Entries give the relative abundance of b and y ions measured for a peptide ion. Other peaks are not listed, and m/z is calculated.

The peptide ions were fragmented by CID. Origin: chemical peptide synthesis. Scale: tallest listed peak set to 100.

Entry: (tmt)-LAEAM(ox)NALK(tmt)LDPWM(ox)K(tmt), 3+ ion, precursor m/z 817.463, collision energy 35
343.254 9 b(1)
543.334 9 b(3)
709.390 9 y(3)
765.460 27 b(10)++
806.443 91 y(4)
822.973 100 b(11)++
921.470 9 y(5)
954.528 9 y(12)++
1054.568 9 y(14)++

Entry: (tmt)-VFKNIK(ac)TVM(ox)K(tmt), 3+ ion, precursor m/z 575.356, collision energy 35
262.159 4 y(2)++
302.705 2 b(3)++
311.693 7 y(3)++
329.239 2 b(1)
359.726 6 b(4)++
362.217 12 y(4)++
376.276 41 y(1)
416.268 29 b(5)++
447.270 32 y(5)++
476.307 4 b(2)
501.321 39 b(6)++
503.812 8 y(6)++
523.311 100 y(2)
551.845 30 b(7)++
560.833 10 y(7)++
601.379 38 b(8)++
604.402 14 b(3)
622.380 36 y(3)
624.881 5 y(8)++
674.897 11 b(9)++
698.415 1 y(9)++
718.445 12 b(4)
723.427 71 y(4)
831.529 20 b(5)
893.533 36 y(5)
1001.635 11 b(6)
1102.682 3 b(7)

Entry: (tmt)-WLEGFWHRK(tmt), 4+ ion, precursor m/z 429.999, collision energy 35
266.692 4 y(2)++
285.843 4 y(4)+++
335.222 19 y(3)++
353.873 55 y(6)+++
376.276 5 y(1)
396.887 6 y(7)+++
416.250 8 b(1)
447.907 2 b(8)+++
501.795 13 y(5)++
529.334 44 b(2)
530.306 100 y(6)++
532.377 1 y(2)
593.306 1 b(7)++
594.827 38 y(7)++
658.376 14 b(3)
715.398 8 b(4)
862.466 2 b(5)

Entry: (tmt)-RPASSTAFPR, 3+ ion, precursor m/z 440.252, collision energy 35
175.119 22 y(1)
193.639 7 b(1)++
210.124 3 y(3)++
242.166 4 b(2)++
245.642 3 y(4)++
272.172 21 y(2)
277.684 7 b(3)++
296.166 4 y(5)++
321.200 8 b(4)++
339.682 5 y(6)++
364.716 12 b(5)++
383.198 12 y(7)++
386.271 21 b(1)
415.240 39 b(6)++
418.717 63 y(8)++
419.240 93 y(3)
450.759 49 b(7)++
467.243 12 y(9)++
483.324 9 b(2)
490.277 54 y(4)
524.293 100 b(8)++
554.361 5 b(3)
572.819 21 b(9)++
591.325 29 y(5)
641.393 1 b(4)
678.357 17 y(6)
728.425 1 b(5)
765.389 8 y(7)
836.426 1 y(8)
900.510 12 b(7)
933.479 7 y(9)
1047.578 3 b(8)

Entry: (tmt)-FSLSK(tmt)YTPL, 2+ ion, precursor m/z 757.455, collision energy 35
229.155 2 y(2)
377.239 3 b(1)
464.271 3 b(2)
511.326 9 b(5)++
577.355 3 b(3)
592.858 25 b(6)++
643.381 100 b(7)++
664.387 2 b(4)
691.908 4 b(8)++
850.524 2 y(5)
937.556 5 y(6)
1021.645 1 b(5)
1050.640 2 y(7)
1137.672 7 y(8)
1184.708 2 b(6)
1285.756 5 b(7)